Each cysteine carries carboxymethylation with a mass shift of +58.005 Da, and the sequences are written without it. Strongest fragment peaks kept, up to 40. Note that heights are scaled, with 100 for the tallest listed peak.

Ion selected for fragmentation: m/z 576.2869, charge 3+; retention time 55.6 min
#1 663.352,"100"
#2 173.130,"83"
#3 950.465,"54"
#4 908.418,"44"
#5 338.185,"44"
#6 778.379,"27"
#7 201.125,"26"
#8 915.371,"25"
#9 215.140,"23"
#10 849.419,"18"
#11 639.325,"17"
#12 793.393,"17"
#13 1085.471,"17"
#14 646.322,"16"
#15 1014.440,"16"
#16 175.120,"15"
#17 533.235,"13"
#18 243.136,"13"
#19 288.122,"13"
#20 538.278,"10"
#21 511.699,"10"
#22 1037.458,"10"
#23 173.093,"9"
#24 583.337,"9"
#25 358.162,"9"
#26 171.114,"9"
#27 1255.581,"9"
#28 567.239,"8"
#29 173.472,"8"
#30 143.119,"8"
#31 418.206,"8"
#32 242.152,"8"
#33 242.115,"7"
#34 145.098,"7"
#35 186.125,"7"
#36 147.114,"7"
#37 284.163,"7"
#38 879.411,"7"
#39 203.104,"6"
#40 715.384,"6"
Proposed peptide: TTGLVGLAVCDTPHER - 99%
PTMs: only the fixed ones
Elemental formula: C72H119N21O26S
Theoretical neutral mass: 1725.8356 Da
Precursor error: +1.9 ppm
Bonds covered: 8 of 15
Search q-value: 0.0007
Protein match: NADH dehydrogenase [ubiquinone] 1 alpha subcomplex subunit 5 (Ndufa5, Q9CPP6)
Position in protein: 8-23
Taxon: Mus musculus
Assigned peaks:
y7	915.371
y5	639.325
y9	1085.471
y8	1014.440
y1	175.120
y4	538.278
y11	1255.581
b3-H2O	242.115
b2	203.104

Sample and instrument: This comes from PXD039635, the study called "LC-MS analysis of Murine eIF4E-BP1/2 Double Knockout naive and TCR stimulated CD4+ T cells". Source species: Mus musculus. Sample conditions: material: CD4+ T cells. The sample was digested using trypsin. MS/MS acquired on Orbitrap Fusion.